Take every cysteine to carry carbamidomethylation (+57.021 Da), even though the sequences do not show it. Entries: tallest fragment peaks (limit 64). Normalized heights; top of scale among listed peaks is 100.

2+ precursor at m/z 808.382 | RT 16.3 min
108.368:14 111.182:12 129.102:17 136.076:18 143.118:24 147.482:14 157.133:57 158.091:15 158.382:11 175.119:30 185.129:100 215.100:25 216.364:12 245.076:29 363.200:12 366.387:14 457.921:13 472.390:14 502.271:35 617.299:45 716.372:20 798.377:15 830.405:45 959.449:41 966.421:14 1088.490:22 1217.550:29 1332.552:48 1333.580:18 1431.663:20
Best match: LAVDEEENVDNNVR - 0.99
Modified residues: none
Matched intensity: 72%
Cleavages seen: 10 of 13
Protein: Activated CDC42 kinase 1 (PAL_GLEAN10007360, L5L1T1)
Taxon: Pteropus alecto
Order not fixed by the main ion series: L1-A2, N11-V13
Peak identities:
- y1, 175.119
- y4, 502.271
- y5, 617.299
- y6, 716.372
- y7, 830.405
- y8, 959.449
- y9, 1088.490
- y10, 1217.550
- y11, 1332.552
- y12, 1431.663
- b2, 185.129
- y1-NH3, 158.091
- a2, 157.133
- int(VD), 215.100
- int(DE), 245.076

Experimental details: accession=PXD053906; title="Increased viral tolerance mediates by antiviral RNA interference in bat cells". This one is from Pteropus alecto. Recorded for this sample: strain: PaKi (bat kidney cell line); material: cell lysate immunoprecipitate; treatment: Sindbis virus (SINV-GFP) infection; dose: MOI 0.5; time: 24 h post infection; extract: J2 anti-dsRNA antibody pull-down. The protease here was trypsin. Data were collected with HCD fragmentation on Q Exactive HF.